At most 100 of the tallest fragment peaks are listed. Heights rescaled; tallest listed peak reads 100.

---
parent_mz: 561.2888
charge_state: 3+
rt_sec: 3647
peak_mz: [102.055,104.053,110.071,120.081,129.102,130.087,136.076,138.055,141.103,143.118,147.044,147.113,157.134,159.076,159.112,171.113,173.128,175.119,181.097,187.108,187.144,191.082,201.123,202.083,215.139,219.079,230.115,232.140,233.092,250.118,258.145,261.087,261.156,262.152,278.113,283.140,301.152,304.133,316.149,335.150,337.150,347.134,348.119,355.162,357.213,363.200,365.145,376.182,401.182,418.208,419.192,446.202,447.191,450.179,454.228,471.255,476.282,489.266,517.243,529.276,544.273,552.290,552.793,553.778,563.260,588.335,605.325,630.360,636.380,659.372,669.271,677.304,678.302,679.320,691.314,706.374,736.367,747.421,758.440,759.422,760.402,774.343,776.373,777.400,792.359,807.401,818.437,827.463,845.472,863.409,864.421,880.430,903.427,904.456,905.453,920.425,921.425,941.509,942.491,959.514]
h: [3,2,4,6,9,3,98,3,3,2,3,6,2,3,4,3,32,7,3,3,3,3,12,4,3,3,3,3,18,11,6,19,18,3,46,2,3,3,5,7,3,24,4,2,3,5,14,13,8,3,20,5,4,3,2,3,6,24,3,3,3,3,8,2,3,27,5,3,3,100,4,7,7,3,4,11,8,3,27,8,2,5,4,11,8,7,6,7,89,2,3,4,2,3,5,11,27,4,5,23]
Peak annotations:
y1 +R 175.119
y2 +S 262.152
y3 +T 363.200
y4 +I 476.282
y5 +E 605.325
y6 +T 706.374
y7 +A 777.400
b4 563.260
b6 +GA 691.314
b7 +T 792.359
b8 +L 905.453
b7-18 774.343
immonium E 102.055
immonium Y 136.076
Peptide: YRNEGATLATEITSR (0.99)
Chemical formula: C70H116N22O26; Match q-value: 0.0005; Neutral mass: 1680.845 Da
Probable co-eluting peptide: YNSVAVLDGGK, charge 2, m/z 561.80; its peaks: y1 147.113, y3 261.156, b2 278.113, b3 365.145, y4 376.182, y5 489.266, y6 588.335, y7 659.372, y8 758.440, y9 845.472, y10 959.514

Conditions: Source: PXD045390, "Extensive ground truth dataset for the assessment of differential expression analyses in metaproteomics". Proteolytic enzyme: trypsin. MS/MS on Orbitrap Exploris 480, fragmentation by HCD.